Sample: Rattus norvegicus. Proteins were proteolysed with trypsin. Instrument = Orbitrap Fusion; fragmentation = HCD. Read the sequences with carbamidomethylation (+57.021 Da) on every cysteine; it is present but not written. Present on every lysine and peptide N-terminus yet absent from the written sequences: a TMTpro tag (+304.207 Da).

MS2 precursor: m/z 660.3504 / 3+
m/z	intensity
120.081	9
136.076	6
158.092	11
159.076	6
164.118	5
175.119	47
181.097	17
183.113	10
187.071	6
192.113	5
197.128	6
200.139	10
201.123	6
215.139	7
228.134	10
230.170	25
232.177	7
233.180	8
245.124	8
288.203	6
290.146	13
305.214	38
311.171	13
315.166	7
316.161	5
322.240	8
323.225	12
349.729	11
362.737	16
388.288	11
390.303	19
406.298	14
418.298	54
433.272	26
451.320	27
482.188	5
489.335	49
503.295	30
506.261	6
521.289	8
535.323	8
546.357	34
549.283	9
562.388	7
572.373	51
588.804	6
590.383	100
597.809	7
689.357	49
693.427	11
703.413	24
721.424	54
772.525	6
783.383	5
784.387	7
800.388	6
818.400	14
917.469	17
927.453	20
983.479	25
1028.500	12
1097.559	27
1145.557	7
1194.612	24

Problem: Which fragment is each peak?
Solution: 175.119 is y1+; 503.295 is y5+; 689.357 is y7+; 818.400 is y8+; 917.469 is y9+; 418.298 is b1+; 489.335 is b2+; 590.383 is b3+; 721.424 is b4+; 158.092 is y1-NH3+; 245.124 is y2-NH3+; 316.161 is y3-NH3+; 800.388 is y8-H2O+; 1097.559 is y11-CH4SO+; 1194.612 is y12-CH4SO+; 572.373 is b3-H2O+; 703.413 is b4-H2O+; 390.303 is a1+; 562.388 is a3+; 693.427 is a4+; 159.076 is int. AS; 187.071 is int. EG; 305.214 is cleaved tag

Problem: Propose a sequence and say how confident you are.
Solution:
1) LATMPPM[Oxidation]VEGEGLASR 90%

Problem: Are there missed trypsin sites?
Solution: No missed cleavages.